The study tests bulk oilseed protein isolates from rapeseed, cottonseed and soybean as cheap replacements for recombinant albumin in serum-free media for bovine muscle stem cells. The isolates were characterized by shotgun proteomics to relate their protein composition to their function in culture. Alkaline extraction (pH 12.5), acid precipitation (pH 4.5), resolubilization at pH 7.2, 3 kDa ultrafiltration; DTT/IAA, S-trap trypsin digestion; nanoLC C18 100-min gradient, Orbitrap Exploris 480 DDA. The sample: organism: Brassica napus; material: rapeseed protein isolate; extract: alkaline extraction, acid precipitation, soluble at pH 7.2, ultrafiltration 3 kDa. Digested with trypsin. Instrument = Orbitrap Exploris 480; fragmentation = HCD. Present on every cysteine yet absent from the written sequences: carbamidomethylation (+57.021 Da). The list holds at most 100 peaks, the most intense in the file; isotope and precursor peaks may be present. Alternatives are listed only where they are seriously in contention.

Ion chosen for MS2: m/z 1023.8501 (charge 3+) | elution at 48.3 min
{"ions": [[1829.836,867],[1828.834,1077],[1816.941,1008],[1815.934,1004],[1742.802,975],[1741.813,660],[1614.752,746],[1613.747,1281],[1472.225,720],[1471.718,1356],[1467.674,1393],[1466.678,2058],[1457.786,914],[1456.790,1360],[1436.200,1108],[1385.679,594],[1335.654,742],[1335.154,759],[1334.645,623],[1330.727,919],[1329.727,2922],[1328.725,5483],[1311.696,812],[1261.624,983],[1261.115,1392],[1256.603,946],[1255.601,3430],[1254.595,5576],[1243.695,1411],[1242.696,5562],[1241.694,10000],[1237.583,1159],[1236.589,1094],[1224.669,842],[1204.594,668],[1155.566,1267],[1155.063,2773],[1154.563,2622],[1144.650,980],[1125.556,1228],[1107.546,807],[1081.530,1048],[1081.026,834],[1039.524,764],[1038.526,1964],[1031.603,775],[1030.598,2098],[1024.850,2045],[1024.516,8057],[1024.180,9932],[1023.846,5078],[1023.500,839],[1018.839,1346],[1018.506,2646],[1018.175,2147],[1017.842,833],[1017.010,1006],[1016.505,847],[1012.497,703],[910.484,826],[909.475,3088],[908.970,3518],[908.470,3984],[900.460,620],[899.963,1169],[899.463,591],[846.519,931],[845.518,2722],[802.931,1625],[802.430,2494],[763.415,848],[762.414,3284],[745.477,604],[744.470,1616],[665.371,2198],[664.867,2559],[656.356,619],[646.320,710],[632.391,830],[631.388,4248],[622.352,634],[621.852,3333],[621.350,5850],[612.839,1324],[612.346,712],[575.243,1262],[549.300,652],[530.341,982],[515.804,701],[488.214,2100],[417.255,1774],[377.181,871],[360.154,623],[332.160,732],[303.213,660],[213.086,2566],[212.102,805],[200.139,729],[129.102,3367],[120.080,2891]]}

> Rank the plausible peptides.
KATTFNVFESEPDFQSPNGQTITINRK (very strong, 99%)

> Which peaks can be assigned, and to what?
y11 1241.69, p+++ M+1 1024.18, p+++ M+2 1024.52, y11++ 621.35, b11 1254.60, y11 M+1 1242.70, y12 1328.73, p+++ 1023.85, y5 631.39, y16++ 908.47, y16++ M+1 908.97, b11 M+1 1255.60, y1-H2O 129.10, y11++ M+1 621.85, b7 762.41, y16++ M+2 909.48, y12 M+1 1329.73, imm. F 120.08, y20++ M+1 1155.06, y7 845.52, p-NH3+++ M+1 1018.51, y20++ 1154.56, int PD 213.09, y12++ 664.87, y14++ 802.43, y12++ M+1 665.37, p-NH3+++ 1018.18, int PDFQ 488.21, y9 1030.60, b13 1466.68, p+++ M+3 1024.85, b9 1038.53, y3 417.26, y14++ M+1 802.93, y6 744.47, y11 M+2 1243.70, b13 M+1 1467.67, y22++ 1261.12, y13 1456.79, p-NH3+++ M+2 1018.84, y11-NH3++ 612.84, b14 1613.75, y20++ M+2 1155.57, int PDFQS 575.24, b10 1125.56, y16-NH3++ 899.96, b11-NH3 1237.58, b11-H2O 1236.59, b16 1828.83, y19++ M+1 1081.53, y16 M+1 1816.94, y18++ M+1 1017.01, y16 1815.93, y22++ M+1 1261.62, y4 530.34, y10 1144.65, b15 M+1 1742.80, b11 M+2 1256.60, y7 M+1 846.52, y12 M+2 1330.73, y13 M+1 1457.79, b16 M+1 1829.84, b7 M+1 763.42, y18++ 1016.51, y11-NH3 1224.67, y19++ 1081.03, p-H2O+++ 1017.84, y5 M+1 632.39, y12-NH3 1311.70, b10-H2O 1107.55, int PN 212.10, y9 M+1 1031.60, b9 M+1 1039.52, y23++ M+1 1335.15, b14 M+1 1614.75, y23++ M+2 1335.65, b2 200.14, y11-H2O++ 612.35, b6-NH3 646.32, y9++ 515.80, y2 303.21, b15 1741.81, b5 549.30, y11++ M+2 622.35, int PDF 360.15, y23++ 1334.65, y16-NH3++ M+1 900.46, y12-NH3++ 656.36, y6 M+1 745.48, y16-H2O++ 899.46

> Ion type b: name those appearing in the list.
b2, b5, b7, b9, b10, b11, b13, b14, b15 and b16.